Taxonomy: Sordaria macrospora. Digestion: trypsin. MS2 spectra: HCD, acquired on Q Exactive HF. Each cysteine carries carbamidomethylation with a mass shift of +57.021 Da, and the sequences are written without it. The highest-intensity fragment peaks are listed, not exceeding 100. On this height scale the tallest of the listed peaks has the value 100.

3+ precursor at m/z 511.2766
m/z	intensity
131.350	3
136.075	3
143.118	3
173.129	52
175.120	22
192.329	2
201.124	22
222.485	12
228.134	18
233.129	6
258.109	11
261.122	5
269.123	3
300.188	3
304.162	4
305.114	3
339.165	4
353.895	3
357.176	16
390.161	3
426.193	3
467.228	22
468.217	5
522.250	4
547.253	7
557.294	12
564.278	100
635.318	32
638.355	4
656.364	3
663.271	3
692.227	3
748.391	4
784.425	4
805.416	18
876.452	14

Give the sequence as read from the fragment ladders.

Precursor (3+) at m/z 511.2766: neutral mass 1530.808 Da.

y ladder (C-terminus first), start = water + proton (19.018):
y1 175.120: +156.102 = R
y2 304.162: +129.042 = E
y3 467.228: +163.066 = Y
y4 564.278: +97.050 = P
y5 635.318: +71.040 = A
y6 748.391: +113.073 = L/I
y7 805.416: +57.025 = G
y8 876.452: +71.036 = A
What remains between the final y ion and the whole peptide (MH+)? 655.36 = residues left unassigned

b ladder as read from the N-terminus, with a proton (1.007) as the base:
b2 201.124: +200.117 = a mass that would fit L/I + S, or T + V
b3 300.188: +99.064 = V
b5 557.294: +257.106 = a mass that would fit A + W, or E + Q
b6 656.364: +99.070 = V
b(n) 784.425: +128.061 = a mass that would fit Q, or A + G

The steps fix (200.117 Da)V(257.106 Da)VAGLAPYER, where a mass stands for residues that they leave open. Leu and Ile weigh the same, so both are written L.

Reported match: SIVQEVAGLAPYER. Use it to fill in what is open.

The gap of 200.117 is SI, calculated 200.116.
The gap of 257.106 is QE, calculated 257.101.
Total: 1530.804 Da calculated, 1530.808 Da from the precursor.

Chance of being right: 99%
Fragment assignments: {"564.278": "y4", "173.129": "a2", "635.318": "y5", "467.228": "y3", "201.124": "b2", "175.120": "y1", "228.134": "int VQ", "805.416": "y7", "357.176": "int VQE", "876.452": "y8", "557.294": "b5", "258.109": "int QE", "547.253": "y4-NH3", "233.129": "int PY-CO", "261.122": "int PY", "304.162": "y2", "339.165": "int VQE-H2O", "638.355": "b6-H2O", "784.425": "b8", "748.391": "y6", "136.075": "immonium Y", "656.364": "b6", "300.188": "b3"}